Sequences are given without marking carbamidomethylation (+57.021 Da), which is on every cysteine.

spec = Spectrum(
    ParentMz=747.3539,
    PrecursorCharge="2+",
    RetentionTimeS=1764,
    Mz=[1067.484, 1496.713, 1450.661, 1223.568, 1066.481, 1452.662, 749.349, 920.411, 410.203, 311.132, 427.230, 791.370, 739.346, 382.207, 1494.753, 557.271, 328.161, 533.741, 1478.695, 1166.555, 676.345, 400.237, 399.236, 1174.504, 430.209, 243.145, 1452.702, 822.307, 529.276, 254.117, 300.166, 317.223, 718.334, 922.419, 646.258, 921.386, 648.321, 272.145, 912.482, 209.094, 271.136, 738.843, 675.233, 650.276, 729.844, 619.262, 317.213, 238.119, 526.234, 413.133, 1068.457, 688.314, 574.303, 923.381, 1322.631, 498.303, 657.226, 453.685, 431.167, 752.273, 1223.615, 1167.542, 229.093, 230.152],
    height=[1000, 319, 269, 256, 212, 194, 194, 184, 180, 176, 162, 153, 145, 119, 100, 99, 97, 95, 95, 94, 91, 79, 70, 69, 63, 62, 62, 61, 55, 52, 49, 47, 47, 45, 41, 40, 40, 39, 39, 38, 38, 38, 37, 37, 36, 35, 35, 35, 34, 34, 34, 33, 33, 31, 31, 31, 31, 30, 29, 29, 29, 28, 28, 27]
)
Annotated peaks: 317.223 -> y3; 676.345 -> y6; 791.370 -> y7; 920.411 -> y8; 1067.484 -> y9; 1166.555 -> y10; 1223.568 -> y11; 1322.631 -> y12; 271.136 -> b3; 328.161 -> b4; 427.230 -> b5; 574.303 -> b6; 254.117 -> b3-NH3; 311.132 -> b4-NH3; 410.203 -> b5-NH3; 557.271 -> b6-NH3; 243.145 -> a3; 300.166 -> a4; 399.236 -> a5; 738.843 -> precursor-NH3++; 431.167 -> int CQAA
Likeliest peptide: GNVGVFEDCQAAVK 99%
Calculated mass: 1492.6980 Da | Precursor mass error: -3.2 ppm | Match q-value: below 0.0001 | Protein's organism: Caulobacter vibrioides | Precursor neutral mass: 1492.693 Da | Residues whose order the peaks leave open: G1-N2, C9-A11, A12-K14

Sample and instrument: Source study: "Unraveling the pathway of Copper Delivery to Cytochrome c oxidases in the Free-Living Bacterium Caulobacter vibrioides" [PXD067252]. Sampled organism(s): Caulobacter vibrioides NA1000. Protease for the digest: trypsin. Mass spectrometer used: timsTOF Pro.